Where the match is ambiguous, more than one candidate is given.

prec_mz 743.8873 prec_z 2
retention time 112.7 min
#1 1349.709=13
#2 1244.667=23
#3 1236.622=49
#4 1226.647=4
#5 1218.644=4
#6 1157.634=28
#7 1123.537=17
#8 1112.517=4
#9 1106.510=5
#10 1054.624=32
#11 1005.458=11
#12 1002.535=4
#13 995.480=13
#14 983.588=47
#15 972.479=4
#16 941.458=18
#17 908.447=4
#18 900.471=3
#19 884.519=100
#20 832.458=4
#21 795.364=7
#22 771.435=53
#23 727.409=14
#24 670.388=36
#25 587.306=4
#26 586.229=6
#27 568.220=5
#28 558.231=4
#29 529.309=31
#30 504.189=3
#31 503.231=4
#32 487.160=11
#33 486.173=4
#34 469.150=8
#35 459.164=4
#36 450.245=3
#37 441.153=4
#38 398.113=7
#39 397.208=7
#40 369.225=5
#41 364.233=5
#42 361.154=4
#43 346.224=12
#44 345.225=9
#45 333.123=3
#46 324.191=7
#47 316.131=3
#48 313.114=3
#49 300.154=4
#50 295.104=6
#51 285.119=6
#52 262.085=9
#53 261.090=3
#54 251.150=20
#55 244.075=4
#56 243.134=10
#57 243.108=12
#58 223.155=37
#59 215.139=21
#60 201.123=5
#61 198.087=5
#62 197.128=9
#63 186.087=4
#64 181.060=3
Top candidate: HIIQSLGSEEFAR (prob. 99%)
Elemental formula: C65H103N19O21
Calculated mass: 1485.7576 Da
Matched intensity: 22%
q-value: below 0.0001
Protein's organism: Chlorobaculum tepidum
Residues whose order the peaks leave open: G7-R13
Ions assigned:
* 795.364 = y7
* 908.447 = y8
* 995.480 = y9
* 1123.537 = y10
* 1236.622 = y11
* 1349.709 = y12
* 251.150 = b2
* 364.233 = b3
* 1106.510 = y10-NH3
* 346.224 = b3-H2O
* 223.155 = a2

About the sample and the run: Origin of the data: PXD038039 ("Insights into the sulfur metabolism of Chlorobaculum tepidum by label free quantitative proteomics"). Organism: Chlorobaculum tepidum TLS. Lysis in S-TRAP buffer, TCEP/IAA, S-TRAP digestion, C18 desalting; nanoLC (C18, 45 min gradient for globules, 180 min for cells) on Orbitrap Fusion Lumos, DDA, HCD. Experimental condition: material: whole cell lysate; time: 40 hours post incubation. Peptides were produced with trypsin as the protease. Tandem mass spectra were obtained by HCD.